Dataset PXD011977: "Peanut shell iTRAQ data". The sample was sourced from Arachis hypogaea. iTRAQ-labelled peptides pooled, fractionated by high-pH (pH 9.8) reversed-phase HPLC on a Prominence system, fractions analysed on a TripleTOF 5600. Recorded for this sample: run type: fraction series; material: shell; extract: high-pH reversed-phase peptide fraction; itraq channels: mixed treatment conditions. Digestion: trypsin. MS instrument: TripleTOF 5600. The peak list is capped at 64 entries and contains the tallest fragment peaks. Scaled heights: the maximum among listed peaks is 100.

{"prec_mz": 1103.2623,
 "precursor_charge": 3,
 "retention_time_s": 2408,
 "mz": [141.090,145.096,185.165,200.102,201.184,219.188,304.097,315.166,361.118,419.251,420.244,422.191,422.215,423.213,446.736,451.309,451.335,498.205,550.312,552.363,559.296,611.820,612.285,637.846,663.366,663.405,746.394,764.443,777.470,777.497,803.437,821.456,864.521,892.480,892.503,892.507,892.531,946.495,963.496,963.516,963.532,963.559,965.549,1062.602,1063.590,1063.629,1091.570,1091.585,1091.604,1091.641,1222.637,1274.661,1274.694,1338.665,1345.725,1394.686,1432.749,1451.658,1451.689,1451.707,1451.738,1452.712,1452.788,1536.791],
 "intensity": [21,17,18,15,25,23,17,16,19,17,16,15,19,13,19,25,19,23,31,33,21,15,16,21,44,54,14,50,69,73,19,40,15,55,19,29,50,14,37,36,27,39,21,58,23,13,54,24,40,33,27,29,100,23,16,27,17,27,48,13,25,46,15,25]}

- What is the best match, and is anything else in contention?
  (itraq8)-NMITGAAQMDGGILVVSAPDGPMPQTK(itraq8) (firm, 99%)

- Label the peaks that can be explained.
  777.470: y4+
1062.602: y7+
892.480: b6+
663.405: y3-NH3+
764.443: b4+
1451.689: b12+
821.456: b5+
963.516: b7+
552.363: y2+
1274.661: y9+
1222.637: b9+
1394.686: b11+
1091.585: b8+
498.205: internal PDGPM
1063.590: a8+
637.846: y9++
803.437: b5-H2O+
361.118: internal MDGG
419.251: b1+
1432.749: y11+
304.097: internal MDG
1345.725: y10+
200.102: internal GAA
946.495: b7-NH3+